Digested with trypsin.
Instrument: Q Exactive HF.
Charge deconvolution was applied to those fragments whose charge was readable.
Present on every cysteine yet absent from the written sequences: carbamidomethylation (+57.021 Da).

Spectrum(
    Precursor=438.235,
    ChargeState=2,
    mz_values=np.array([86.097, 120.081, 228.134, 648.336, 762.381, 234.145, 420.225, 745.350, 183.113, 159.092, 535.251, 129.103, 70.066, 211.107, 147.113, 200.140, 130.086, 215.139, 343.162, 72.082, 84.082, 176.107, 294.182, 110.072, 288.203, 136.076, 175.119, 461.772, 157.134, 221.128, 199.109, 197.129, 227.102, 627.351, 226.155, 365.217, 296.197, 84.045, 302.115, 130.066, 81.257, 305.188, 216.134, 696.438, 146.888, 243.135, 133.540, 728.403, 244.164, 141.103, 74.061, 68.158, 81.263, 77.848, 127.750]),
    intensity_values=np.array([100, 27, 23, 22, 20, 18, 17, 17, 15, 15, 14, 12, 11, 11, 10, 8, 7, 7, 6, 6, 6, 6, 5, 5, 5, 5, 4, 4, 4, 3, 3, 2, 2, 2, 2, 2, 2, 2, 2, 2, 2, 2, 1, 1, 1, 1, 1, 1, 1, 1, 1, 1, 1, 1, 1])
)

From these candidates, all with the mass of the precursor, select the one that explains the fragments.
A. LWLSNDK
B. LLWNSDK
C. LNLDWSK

Answer: C
Matched ions (b and y): 2 for A, 2 for B and 7 for C.

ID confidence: confident
Explained peaks: 147.113 y1+, 234.145 y2+, 420.225 y3+, 535.251 y4+, 648.336 y5+, 762.381 y6+, 228.134 b2+, 129.103 y1-H2O+, 130.086 y1-NH3+, 216.134 y2-H2O+, 745.350 y6-NH3+, 211.107 b2-NH3+, 200.140 a2+, 302.115 internal-DW, 343.162 internal-NLD, 84.082 K-NH3 immonium, 86.097 L/I immonium, 159.092 W immonium